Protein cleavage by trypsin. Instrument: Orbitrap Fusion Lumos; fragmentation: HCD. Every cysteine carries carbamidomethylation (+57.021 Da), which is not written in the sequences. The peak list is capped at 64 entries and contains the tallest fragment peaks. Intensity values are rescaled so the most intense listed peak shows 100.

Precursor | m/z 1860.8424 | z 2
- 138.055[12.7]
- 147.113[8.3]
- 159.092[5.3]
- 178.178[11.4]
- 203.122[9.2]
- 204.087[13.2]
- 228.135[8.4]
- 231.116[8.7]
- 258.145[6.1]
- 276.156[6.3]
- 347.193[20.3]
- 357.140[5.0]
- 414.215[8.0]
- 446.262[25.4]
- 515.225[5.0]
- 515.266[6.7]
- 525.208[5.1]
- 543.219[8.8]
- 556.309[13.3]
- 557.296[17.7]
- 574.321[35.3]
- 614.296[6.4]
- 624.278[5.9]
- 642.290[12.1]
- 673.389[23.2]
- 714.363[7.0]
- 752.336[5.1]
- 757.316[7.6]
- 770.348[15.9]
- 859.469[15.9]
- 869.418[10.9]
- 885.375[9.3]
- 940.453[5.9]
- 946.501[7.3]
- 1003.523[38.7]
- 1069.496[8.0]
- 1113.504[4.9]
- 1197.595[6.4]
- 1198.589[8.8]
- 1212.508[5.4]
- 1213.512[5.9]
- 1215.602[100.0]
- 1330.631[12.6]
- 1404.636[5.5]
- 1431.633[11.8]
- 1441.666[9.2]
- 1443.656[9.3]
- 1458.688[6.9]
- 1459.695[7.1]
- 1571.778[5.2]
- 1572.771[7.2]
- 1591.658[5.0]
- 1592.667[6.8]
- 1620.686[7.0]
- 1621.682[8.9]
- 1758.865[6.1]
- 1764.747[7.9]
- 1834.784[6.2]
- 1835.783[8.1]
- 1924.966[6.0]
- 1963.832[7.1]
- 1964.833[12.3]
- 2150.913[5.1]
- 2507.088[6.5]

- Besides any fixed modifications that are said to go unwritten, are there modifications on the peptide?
  No, none to report.

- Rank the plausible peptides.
  #1 MVVGGAQAGDSGTYHCTAAEWIQDPDGSWVQVAEK, near certain

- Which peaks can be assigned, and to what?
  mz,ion
147.113,y1
159.092,immonium W
203.122,a2
228.135,internal-VQ
231.116,b2
258.145,y2-H2O
276.156,y2
347.193,y3
357.140,internal-PDGS
414.215,internal-WVQ
446.262,y4
515.266,b6
543.219,internal-PDGSW
556.309,y5-H2O
557.296,y5-NH3
574.321,y5
642.290,internal-PDGSWV
673.389,y6
714.363,b8
859.469,y7
946.501,y8
1003.523,y9
1113.504,b13-H2O
1197.595,y11-H2O
1198.589,y11-H2O M+1
1215.602,y11
1330.631,y12
1431.633,b15
1441.666,y13-NH3
1458.688,y13
1459.695,y13 M+1
1571.778,y14
1572.771,y14 M+1
1591.658,b16
1592.667,b16 M+1
1834.784,b19
1835.783,b19 M+1
1963.832,b20
1964.833,b20 M+1

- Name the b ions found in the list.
  b2, b6, b8, b15, b16, b19 and b20.